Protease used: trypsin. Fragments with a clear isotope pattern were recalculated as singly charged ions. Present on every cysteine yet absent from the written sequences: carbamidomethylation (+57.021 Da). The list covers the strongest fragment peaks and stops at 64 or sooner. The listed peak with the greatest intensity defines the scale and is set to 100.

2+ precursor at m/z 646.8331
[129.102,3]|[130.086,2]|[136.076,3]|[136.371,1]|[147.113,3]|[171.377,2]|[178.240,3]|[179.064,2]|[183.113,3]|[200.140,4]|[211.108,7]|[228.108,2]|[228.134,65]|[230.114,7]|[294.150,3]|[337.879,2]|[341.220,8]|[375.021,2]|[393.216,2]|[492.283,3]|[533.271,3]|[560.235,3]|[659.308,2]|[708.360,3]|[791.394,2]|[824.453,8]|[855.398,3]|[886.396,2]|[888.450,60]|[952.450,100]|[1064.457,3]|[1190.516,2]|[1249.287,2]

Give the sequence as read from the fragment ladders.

The precursor's neutral mass is 1291.652 Da, given m/z 646.8331 and charge 2+.

The y-ion series, read from the C-terminus, with a start of 19.018 (water plus a proton):
y1 147.113: +128.095 = K
y2 294.150: +147.037 = M(+15.99)
y3 393.216: +99.066 = V
y4 492.283: +99.067 = V
y6 708.360: +216.077 = a gap that may be D + T, or E + S (this step gives no order)
y7 855.398: +147.038 = M(+15.99)
y8 952.450: +97.052 = P
Delta (MH+ - last y): 340.21 = a gap (residues unknown)

b series, reading in from the N-terminus, initial value a proton (1.007):
b2 228.134: +227.127 = a gap that may be A + R, or L/I + N, or Q + V (this step gives no order)
b3 341.220: +113.086 = L/I

That gives (227.127 Da)LPM[Oxidation](216.077 Da)VVM[Oxidation]K; these steps do not settle the rest. Read L as L or I.

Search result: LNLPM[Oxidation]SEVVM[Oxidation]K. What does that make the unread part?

227.127 = LN (calculated 227.127)
216.077 = SE (calculated 216.075)
The peptide's calculated mass is 1291.652 Da.

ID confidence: secure
What each peak is:
y1+: 147.11
y2+: 294.15
y3+: 393.22
y4+: 492.28
y6+: 708.36
y7+: 855.40
y8+: 952.45
y9++: 533.27
b2+: 228.13
b3+: 341.22
y1-H2O+: 129.10
y1-NH3+: 130.09
y7-CH4SO+: 791.39
y8-CH4SO+: 888.45
b2-NH3+: 211.11
a2+: 200.14
int. PM[Oxidation]SEV: 560.24
int. PM[Oxidation]SEVV: 659.31